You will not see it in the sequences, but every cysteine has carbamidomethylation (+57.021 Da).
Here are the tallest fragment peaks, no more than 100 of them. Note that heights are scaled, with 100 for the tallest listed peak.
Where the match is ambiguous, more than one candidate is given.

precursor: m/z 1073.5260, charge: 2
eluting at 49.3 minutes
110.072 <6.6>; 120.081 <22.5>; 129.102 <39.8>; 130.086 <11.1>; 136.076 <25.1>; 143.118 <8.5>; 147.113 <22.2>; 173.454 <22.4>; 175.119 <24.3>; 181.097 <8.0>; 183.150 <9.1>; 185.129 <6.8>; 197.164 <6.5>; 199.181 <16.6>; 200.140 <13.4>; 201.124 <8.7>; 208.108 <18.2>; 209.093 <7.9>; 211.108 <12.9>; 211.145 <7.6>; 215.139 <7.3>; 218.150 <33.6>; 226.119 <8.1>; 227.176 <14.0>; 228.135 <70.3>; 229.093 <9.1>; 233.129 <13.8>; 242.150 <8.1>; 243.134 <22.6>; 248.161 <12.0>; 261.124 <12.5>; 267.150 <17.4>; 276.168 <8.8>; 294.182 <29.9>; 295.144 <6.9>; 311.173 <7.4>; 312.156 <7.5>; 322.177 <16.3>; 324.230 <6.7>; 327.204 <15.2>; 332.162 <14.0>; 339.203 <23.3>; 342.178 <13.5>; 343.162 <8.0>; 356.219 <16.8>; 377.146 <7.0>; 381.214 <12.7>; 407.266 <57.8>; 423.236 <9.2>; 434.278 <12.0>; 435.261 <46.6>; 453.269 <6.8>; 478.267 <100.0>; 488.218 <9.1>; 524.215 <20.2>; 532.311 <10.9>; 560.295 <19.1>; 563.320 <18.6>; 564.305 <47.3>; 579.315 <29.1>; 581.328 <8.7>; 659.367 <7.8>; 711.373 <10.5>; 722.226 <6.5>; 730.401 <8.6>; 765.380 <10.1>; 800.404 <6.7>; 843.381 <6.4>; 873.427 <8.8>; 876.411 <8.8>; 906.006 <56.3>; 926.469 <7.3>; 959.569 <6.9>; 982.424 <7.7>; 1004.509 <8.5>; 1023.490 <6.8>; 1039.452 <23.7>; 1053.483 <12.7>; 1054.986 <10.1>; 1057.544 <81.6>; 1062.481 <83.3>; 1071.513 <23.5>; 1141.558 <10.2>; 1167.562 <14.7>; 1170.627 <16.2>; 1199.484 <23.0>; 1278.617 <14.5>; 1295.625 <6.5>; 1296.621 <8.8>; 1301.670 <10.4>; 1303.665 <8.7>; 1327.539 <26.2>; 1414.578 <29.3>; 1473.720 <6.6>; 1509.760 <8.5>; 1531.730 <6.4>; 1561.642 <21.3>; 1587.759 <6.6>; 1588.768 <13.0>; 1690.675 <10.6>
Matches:
1. FFNDITLQYKDNDGNITK [90%]
Precursor mass error: -0.2 ppm
Intensity explained: 15%
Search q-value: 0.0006
Neutral mass: 2145.037 Da
Annotation: F immonium at 120.081, y1-H2O at 129.102, y1-NH3 at 130.086, Y immonium at 136.076, y1 at 147.113, y2 at 248.161, a2 at 267.150, b2 at 295.144, b4 at 524.215, y5 at 532.311, y8 at 876.411, y16^2 at 926.469, y9 at 1004.509, y10 at 1167.562, y11-NH3 at 1278.617, y11 at 1295.625, y11+i at 1296.621, y13 at 1509.760

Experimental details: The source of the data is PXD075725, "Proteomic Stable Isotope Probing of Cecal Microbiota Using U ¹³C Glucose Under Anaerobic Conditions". Conditions of this sample: organism: mouse cecal microbiota; treatment: 100% U-13C glucose labelling; medium: deoxygenated M9 medium with 0.3 g/L sodium thioglycolate; setting: anaerobic incubation. The protease here was trypsin. How were the spectra acquired? On Orbitrap Fusion Lumos, using HCD.